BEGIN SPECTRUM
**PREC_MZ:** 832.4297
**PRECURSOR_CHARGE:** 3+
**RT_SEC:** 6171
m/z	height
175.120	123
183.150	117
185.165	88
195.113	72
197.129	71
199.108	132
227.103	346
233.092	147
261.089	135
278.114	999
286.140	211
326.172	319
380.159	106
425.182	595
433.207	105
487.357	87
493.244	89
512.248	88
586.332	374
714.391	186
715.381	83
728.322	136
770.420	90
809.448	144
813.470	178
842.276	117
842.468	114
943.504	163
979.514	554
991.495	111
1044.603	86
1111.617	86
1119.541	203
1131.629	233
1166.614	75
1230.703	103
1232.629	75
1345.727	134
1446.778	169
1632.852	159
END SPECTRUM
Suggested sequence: YNFIPEVWTDVSEEALDLVKK - almost certain, 99%
Mods: none
Elemental formula: C116H175N25O36
Calculated mass: 2494.2632 Da
Matched intensity: 57%
Bond coverage: 11 of 20
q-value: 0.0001
Protein match: Serine/threonine-protein kinase Chk2 (Chek2, Q9Z265)
Taxon: Mus musculus
Order not shown by the fragments: P5-V7, E13-D17, L18-K21
Matched peaks: y4 (487.357) | y9 (1044.603) | y10 (1131.629) | y11 (1230.703) | y12 (1345.727) | y13 (1446.778) | y14 (1632.852) | y17 2+ (979.514) | y20 2+ (1166.614) | b2 (278.114) | b3 (425.182) | y13-NH3 2+ (715.381) | b2-NH3 (261.089) | PE-CO internal (199.108) | PE internal (227.103) | PEV internal (326.172)

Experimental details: The sample was sourced from Mus musculus. Sample details: material: nuclear extract; extract: GFP-trap immunoprecipitate. Proteolytic enzyme: trypsin. The measurements used Q Exactive HF-X as the mass spectrometer and HCD for fragmentation.